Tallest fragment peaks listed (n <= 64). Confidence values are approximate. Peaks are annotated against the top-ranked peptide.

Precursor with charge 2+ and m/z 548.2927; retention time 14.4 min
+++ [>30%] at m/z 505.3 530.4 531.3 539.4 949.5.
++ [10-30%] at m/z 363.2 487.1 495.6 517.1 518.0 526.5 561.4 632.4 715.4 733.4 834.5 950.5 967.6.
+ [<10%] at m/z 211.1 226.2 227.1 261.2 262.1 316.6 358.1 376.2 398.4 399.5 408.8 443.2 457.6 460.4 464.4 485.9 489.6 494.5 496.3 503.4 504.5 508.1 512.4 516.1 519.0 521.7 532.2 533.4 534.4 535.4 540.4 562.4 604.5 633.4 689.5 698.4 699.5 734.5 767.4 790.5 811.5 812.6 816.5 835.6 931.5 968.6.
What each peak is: [(262.1, "y2"), (363.2, "y3"), (398.4, "b3"), (464.4, "y4"), (535.4, "y5"), (539.4, "prec-H2O²⁺"), (561.4, "b4"), (562.4, "b4+i"), (632.4, "b5"), (633.4, "b5+i"), (698.4, "y6"), (699.5, "y6+i"), (715.4, "b6-H2O"), (733.4, "b6"), (734.5, "b6+i"), (811.5, "y7"), (812.6, "y7+i"), (816.5, "b7-H2O"), (834.5, "b7"), (835.6, "b7+i"), (931.5, "b8-H2O"), (949.5, "b8"), (967.6, "y8"), (968.6, "y8+i")]
Potential peptides:
1) (cam)-ARIYATTDK (confidence 0.55)
2) something unlisted (confidence 0.45)
Neutral mass: 1094.571 Da

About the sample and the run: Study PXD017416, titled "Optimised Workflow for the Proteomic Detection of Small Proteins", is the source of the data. The sample comes from Bacillus subtilis subsp. subtilis str. 168. Conditions of this sample: strain: 168 trp+; material: cells; extract: Lys-C digest; method: LTQ Orbitrap Elite, CID. Precursor fragmentation: CID. Fragments were measured at unit resolution, so match them within 0.5 m/z.